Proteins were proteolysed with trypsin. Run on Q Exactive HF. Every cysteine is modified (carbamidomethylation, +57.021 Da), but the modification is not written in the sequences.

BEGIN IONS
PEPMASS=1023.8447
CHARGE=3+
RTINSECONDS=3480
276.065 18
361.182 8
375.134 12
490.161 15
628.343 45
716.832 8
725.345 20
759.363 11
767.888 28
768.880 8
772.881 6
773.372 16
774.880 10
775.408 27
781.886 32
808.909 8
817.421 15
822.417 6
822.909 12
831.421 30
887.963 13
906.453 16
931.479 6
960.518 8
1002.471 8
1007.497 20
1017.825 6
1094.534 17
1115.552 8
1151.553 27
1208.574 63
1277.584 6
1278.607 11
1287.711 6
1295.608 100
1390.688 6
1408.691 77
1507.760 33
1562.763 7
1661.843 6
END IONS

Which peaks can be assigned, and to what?
y13 1295.608, y14 1408.691, y12 1208.574, y6 628.343, y15 1507.760, b13++ 781.886, b14++ 831.421, y7 775.408, y11 1151.553, b12++ 725.345, y9 1007.497, b2 276.065, y10 1094.534, b13-NH3++ 773.372, y8 906.453, b4 490.161, b15++ 887.963, b14-NH3++ 822.909, b3 375.134, b10 1278.607, y3 361.182, b9 1115.552, b8 1002.471, b12-NH3++ 716.832, b13 1562.763, b14 1661.843, b13-H2O++ 772.881, b14-H2O++ 822.417, b16++ 931.479, b26++ 1390.688

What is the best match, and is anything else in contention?
CDVDIRKDLYGNIVLSGGSTMFPGIADR [confident, 99%]

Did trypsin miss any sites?
The enzyme failed to cut after R6 and K7, giving a count of 2.

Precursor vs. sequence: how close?
theoretical_mz=1023.8426; error=+2.1 ppm.